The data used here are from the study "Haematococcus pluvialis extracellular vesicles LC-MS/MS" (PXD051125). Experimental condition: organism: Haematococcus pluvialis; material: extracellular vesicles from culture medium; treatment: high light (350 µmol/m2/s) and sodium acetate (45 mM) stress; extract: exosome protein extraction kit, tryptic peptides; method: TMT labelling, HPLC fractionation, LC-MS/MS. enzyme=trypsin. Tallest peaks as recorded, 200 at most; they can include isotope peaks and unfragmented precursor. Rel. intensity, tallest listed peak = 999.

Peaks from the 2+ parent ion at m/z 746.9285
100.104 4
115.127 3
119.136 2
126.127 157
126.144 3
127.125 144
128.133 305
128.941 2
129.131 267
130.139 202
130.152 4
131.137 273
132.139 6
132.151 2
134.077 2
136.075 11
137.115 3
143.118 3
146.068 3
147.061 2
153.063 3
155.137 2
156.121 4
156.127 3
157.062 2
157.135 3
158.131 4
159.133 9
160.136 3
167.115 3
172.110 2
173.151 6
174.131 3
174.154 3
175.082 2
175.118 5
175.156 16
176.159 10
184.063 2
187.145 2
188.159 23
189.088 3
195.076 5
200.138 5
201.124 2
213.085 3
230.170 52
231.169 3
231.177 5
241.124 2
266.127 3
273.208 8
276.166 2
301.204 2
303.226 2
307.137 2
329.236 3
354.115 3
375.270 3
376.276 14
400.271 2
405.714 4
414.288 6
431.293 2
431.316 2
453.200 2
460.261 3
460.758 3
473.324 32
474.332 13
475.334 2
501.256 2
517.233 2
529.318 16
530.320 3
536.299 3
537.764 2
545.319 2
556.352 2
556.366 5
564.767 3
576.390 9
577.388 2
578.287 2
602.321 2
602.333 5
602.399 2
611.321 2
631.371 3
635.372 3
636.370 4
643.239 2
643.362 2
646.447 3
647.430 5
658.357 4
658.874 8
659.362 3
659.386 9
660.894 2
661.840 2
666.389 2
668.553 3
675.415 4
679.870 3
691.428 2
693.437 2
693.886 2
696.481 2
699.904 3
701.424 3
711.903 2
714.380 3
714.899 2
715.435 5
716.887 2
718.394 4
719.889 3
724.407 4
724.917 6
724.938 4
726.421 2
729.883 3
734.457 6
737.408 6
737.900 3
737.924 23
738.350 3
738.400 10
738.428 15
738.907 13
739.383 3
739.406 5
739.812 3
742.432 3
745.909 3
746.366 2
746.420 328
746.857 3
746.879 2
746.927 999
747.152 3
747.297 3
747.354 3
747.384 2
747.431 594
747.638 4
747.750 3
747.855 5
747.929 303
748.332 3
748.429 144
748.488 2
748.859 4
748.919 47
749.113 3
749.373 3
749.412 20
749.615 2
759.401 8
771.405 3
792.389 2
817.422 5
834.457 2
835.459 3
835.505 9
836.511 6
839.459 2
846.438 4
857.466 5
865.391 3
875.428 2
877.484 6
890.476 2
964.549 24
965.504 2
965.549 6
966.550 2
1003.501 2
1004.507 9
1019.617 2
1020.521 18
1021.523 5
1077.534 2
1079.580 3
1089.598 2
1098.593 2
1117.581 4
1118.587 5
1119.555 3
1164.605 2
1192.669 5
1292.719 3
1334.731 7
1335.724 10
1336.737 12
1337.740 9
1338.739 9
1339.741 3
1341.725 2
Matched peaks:
y1 +K(tmt)	376.276
y3 +SL	576.390
y4 +A	647.430
y5 +S	734.457
y6 +T	835.505
y7 +E	964.549
y8 +D	1079.580
y9 +L	1192.669
b1 +(tmt)-A	301.204
b2 +L	414.288
b3 +D	529.318
b4 +E	658.357
b5 +T	759.401
b6 +S	846.438
b8 +AS	1004.507
b9 +L	1117.581
a1	273.208
a9	1089.598
precursor-H2O++	737.924
precursor++	746.927
intact tag	230.170
reporter ion	126.127
reporter ion	127.125
reporter ion	128.133
reporter ion	129.131
reporter ion	130.139
reporter ion	131.137
reporter ion isotope	132.139
b3 isotope	530.320
y3 isotope	577.388
b4 isotope	659.362
precursor-H2O++ isotope	738.428
y6 isotope	836.511
y7 isotope	965.549
y7 2nd isotope	966.550
b9 isotope	1118.587
Putative IDs:
- (tmt)-ALDETSASLK(tmt) (almost certain)
Elemental formula: C59[13C]8H115N13[15N]2O22
Matched intensity: 56%
From protein: tRNA (guanine(9)-N(1))-methyltransferase (HaLaN_07394, A0A699YNH6)
Location: 123-132
Order taken from the database: none